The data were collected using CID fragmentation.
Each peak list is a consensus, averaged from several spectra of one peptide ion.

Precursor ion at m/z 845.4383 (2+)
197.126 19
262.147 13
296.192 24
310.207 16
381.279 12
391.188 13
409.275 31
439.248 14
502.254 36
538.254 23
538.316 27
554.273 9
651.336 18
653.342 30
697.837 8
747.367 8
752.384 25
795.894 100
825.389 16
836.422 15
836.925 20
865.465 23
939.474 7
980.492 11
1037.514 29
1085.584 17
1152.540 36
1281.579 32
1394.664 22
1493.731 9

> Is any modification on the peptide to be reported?
No, none to report.

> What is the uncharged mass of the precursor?
That works out to 1688.862 Da: (m/z − 1.00728) × 2.

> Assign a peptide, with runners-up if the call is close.
VPVLEDGDLTLFESR
Probability: 0.99

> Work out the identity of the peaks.
262.147 (y2); 391.188 (y3); 538.254 (y4); 651.336 (y5); 752.384 (y6); 865.465 (y7); 980.492 (y8); 1037.514 (y9); 1152.540 (y10); 1281.579 (y11); 1394.664 (y12); 697.837 (y12 2+); 1493.731 (y13); 747.367 (y13 2+); 795.894 (y14 2+); 197.126 (b2); 296.192 (b3); 409.275 (b4); 538.316 (b5); 653.342 (b6); 825.389 (b8); 381.279 (a4); 836.422 (parent-H2O 2+); 310.207 (internal-PVL); 439.248 (internal-PVLE); 554.273 (internal-PVLED); 836.925 (parent-H2O 2+ 13C)

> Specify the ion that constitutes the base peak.
At m/z 795.894: y14 2+, corresponding to the last 14 residues (PVLEDGDLTLFESR), charge 2+.